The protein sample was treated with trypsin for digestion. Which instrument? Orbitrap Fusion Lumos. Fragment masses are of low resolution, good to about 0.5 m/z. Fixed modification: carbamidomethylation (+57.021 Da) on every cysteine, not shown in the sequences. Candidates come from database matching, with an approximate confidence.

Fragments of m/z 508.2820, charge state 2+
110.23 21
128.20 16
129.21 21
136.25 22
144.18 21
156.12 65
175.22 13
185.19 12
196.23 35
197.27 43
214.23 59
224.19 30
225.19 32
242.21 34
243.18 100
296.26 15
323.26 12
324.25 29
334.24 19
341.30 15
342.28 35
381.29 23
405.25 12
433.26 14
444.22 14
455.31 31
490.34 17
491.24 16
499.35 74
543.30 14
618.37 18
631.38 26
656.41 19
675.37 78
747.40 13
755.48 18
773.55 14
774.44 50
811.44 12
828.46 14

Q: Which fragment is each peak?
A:
ion	m/z
y1 +H	156.12
y2 +S	243.18
y3 +V	342.28
y4 +L	455.31
y5 +Y	618.37
y6 +G	675.37
y7 +V	774.44
y8^2+ +L	444.22
b2 +QL	242.21
b3 +V	341.30
b7	773.55
b2-18	224.19
b3-18	323.26
b4-17	381.29
b5-18	543.30
b6-18	656.41
b7-18	755.48
a2	214.23
b2-17 or y2-18	225.19
b3-17 or y3-18	324.25
prec-18^2+	499.35
imm H	110.23
imm Y	136.25

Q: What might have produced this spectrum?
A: QLVGYLVSH - 0.99

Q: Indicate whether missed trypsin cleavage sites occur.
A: None present.

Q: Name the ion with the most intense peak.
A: m/z 243.18: y2, the last 2 residues (SH), charge 1+.

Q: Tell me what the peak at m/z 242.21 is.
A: The peak at m/z 242.21 is b2: the first 2 residues (QL), charge 1+.